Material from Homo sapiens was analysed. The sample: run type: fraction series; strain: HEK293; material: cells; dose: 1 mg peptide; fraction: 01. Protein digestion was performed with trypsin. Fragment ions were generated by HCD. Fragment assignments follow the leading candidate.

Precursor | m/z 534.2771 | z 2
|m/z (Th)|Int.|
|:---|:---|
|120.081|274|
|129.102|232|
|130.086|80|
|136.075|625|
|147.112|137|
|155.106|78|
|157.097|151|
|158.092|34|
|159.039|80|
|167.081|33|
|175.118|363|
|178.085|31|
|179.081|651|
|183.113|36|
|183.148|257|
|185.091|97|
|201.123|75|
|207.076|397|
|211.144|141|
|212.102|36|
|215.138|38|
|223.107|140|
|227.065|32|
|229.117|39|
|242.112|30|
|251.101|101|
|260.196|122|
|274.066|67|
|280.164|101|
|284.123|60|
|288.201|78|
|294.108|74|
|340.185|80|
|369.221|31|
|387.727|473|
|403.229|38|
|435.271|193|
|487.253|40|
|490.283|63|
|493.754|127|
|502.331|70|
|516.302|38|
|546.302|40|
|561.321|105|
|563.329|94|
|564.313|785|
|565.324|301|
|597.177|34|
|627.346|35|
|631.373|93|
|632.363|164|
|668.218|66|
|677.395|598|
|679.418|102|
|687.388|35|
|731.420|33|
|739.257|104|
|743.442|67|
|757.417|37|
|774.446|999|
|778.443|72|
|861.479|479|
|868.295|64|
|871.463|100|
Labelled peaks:
- y1, 175.118
- y2, 288.201
- y3, 435.271
- y4, 564.313
- y5, 677.395
- y6, 774.446
- y6++, 387.727
- y7, 861.479
- b1, 207.076
- b2, 294.108
- y1-NH3, 158.092
- y4-H2O, 546.302
- y6-NH3, 757.417
- a1, 179.081
- int(SP-CO), 157.097
- int(SP-H2O), 167.081
- int(PL-CO), 183.148
- int(SP), 185.091
- int(PL), 211.144
- int(PLE), 340.185
- int(PLEF), 487.253
- immonium F, 120.081
- immonium Y, 136.075
Putative peptide: [+43.0058]-YSPLEFLR - high, 99%
Formula: C50H74N12O14; Error: -4.8 ppm; Bonds covered: 7 of 7; Protein: Elongation factor-like GTPase 1 (EFL1, Q7Z2Z2); Position in protein: 529-536; Order not fixed by the main ion series: none